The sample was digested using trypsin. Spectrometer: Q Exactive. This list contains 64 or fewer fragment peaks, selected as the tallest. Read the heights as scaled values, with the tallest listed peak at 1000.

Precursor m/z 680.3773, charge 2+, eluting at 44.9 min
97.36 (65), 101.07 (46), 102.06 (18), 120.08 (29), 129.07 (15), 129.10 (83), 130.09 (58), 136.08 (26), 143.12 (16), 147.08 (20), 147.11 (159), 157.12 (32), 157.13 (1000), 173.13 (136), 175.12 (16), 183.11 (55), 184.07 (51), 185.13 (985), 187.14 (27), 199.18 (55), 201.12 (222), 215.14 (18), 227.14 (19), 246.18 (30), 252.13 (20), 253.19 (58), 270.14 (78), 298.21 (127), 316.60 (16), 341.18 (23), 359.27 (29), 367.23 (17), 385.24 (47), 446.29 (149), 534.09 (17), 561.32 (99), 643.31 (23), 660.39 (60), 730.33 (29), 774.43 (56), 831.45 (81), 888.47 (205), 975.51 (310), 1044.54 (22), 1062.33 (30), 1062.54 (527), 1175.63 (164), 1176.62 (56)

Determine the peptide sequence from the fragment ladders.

The precursor m/z of 680.3773 at charge 2+ translates to a neutral mass of 1358.740 Da.

y ladder, starting at 19.018 for water plus a proton, read from the C-terminus:
y1 147.11: +128.09 = K
y2 246.18: +99.07 = V
y3 359.27: +113.09 = L/I
y4 446.29: +87.02 = S
y5 561.32: +115.03 = D
y6 660.39: +99.07 = V
y7 774.43: +114.04 = N
y8 831.45: +57.02 = G
y9 888.47: +57.02 = G
y10 975.51: +87.04 = S
y11 1062.54: +87.03 = S
y12 1175.63: +113.09 = L/I
Remainder from the last y ion to MH+: 184.12 = a gap consistent with A + L/I

The b-ion series, read from the N-terminus, with a start of 1.007 (one proton):
b2 185.13: +184.12 = a gap consistent with A + L/I
b3 298.21: +113.08 = L/I
b4 385.24: +87.03 = S

The steps fix [gap 184.12]LSSGGNVDSLVK, where a mass stands for residues that they leave open. L = Leu or Ile.

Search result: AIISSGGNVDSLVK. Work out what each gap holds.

AI weighs 184.121, for the gap of 184.12.
Total: 1358.741 Da calculated, 1358.740 Da from the precursor.

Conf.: almost certain, 99%
Ion assignments: 147.11 y1, 246.18 y2, 359.27 y3, 446.29 y4, 561.32 y5, 660.39 y6, 774.43 y7, 831.45 y8, 888.47 y9, 975.51 y10, 1062.54 y11, 1175.63 y12, 185.13 b2, 298.21 b3, 385.24 b4, 129.10 y1-H2O, 130.09 y1-NH3, 1044.54 y11-H2O, 367.23 b4-H2O, 157.13 a2, 173.13 int IS-CO, 183.11 int IS-H2O, 201.12 int IS